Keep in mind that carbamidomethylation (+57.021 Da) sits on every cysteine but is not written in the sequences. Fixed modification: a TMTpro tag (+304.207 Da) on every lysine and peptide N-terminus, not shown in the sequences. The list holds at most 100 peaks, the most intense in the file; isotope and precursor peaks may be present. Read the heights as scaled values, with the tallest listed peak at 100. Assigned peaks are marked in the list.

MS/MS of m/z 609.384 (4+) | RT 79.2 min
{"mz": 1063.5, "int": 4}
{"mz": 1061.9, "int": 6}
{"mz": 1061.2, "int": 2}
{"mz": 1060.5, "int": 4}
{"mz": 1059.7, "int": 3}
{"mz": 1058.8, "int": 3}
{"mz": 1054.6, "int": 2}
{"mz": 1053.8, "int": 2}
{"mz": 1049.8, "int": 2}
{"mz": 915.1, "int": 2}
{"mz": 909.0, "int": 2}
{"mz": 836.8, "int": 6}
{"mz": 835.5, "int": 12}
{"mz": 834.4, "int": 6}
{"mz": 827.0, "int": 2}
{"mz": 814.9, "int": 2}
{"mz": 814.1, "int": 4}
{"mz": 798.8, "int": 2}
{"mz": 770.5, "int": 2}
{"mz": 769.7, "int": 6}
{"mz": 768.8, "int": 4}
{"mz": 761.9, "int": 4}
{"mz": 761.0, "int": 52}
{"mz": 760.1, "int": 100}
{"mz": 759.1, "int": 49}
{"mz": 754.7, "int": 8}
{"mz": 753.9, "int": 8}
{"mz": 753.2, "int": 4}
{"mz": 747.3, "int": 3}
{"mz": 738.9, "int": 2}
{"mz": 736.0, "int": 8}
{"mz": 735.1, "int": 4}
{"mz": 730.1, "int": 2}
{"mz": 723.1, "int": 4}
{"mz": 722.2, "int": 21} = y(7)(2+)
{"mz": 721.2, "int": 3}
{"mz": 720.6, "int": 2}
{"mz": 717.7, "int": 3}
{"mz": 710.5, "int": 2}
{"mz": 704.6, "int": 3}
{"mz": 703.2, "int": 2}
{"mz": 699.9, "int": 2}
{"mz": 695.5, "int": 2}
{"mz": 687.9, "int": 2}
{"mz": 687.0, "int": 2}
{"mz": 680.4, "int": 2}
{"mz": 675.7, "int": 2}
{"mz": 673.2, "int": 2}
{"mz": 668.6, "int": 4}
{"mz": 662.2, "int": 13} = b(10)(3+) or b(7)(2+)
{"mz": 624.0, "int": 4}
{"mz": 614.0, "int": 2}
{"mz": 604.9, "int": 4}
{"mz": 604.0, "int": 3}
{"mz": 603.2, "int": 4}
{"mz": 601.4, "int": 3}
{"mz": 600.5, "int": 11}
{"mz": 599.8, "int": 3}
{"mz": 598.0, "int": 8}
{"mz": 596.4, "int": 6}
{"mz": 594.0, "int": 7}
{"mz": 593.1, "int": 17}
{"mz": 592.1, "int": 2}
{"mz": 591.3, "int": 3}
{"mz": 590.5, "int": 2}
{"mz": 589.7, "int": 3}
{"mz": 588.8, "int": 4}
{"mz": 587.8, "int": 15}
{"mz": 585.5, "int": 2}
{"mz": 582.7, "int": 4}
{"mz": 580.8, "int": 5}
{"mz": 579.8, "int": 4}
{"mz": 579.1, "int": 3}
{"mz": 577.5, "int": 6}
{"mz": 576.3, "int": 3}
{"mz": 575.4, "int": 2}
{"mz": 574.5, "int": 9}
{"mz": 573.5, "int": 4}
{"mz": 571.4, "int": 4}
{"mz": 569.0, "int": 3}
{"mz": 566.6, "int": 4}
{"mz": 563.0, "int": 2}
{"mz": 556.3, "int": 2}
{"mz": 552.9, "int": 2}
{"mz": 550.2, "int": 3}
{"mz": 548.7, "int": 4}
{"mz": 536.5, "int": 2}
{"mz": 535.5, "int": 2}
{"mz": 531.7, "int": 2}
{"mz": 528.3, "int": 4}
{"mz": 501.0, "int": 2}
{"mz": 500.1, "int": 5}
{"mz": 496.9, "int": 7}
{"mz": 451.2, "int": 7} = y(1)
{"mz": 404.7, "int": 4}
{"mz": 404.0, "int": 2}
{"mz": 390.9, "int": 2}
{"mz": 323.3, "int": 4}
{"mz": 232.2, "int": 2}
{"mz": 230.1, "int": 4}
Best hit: AKPSPHPIKDK - highly likely
Molecular formula: C87[13C]28H192N20[15N]8O27
Intensity explained: 7%
Backbone bonds with an ion: 2 of 10
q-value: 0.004
Organism: Homo sapiens
Neutral mass: 2433.507 Da
Residues whose order the peaks leave open: A1-S4, P5-D10

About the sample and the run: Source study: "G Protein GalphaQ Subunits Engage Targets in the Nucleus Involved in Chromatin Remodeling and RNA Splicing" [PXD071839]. Sample: Homo sapiens. Conditions of this sample: strain: HEK293A; material: cells; extract: streptavidin pulldown of biotinylated proteins; multiplexed conditions: Galphaq(Q209L)-TurboID, Galphaq(wild type)-TurboID, TurboID-CaaX control. Digestion protease: trypsin. Spectra from Orbitrap Fusion, fragmentation method CID. MS2 resolution: low (0.5 m/z tolerance).